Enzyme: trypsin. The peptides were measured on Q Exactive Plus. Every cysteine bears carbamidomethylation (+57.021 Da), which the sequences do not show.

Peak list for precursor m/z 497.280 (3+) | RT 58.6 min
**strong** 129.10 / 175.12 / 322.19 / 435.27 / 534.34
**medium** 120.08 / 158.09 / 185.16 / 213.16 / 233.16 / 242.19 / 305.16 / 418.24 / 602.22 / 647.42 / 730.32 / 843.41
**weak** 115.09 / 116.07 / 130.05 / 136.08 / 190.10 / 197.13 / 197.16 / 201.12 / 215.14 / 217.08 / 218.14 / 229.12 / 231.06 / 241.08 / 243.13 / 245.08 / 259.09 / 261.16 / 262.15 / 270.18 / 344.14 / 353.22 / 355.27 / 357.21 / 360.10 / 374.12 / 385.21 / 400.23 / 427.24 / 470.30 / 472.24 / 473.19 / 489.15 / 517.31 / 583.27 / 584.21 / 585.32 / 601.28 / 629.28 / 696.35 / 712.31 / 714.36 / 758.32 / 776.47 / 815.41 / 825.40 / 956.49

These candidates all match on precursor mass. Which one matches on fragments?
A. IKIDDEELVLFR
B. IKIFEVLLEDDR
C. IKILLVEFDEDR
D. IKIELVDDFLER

A. The counts of b and y ions that match are 14 for A, 3 for B, 3 for C and 3 for D.

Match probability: 0.95
Ion assignments: 120.08 -> imm F; 158.09 -> y1-NH3; 175.12 -> y1; 185.16 -> int LV-CO; 201.12 -> int ID-CO; 213.16 -> int LV; 215.14 -> int EL-CO; 217.08 -> int DE-CO; 218.14 -> y3²⁺; 229.12 -> int ID; 231.06 -> int DD; 233.16 -> int LF-CO; 241.08 -> int EE-H2O; 242.19 -> b2; 243.13 -> int EL; 245.08 -> int DE; 259.09 -> int EE; 261.16 -> int LF; 305.16 -> y2-NH3; 322.19 -> y2; 344.14 -> int IDD; 355.27 -> b3; 357.21 -> int KID; 360.10 -> int DDE; 374.12 -> int DEE; 418.24 -> y3-NH3; 435.27 -> y3; 470.30 -> b4; 472.24 -> int KIDD; 473.19 -> int IDDE; 489.15 -> int DDEE; 517.31 -> y4-NH3; 534.34 -> y4; 585.32 -> b5; 647.42 -> y5; 696.35 -> b6-H2O; 714.36 -> b6; 776.47 -> y6; 815.41 -> a7; 825.40 -> b7-H2O; 843.41 -> b7; 956.49 -> b8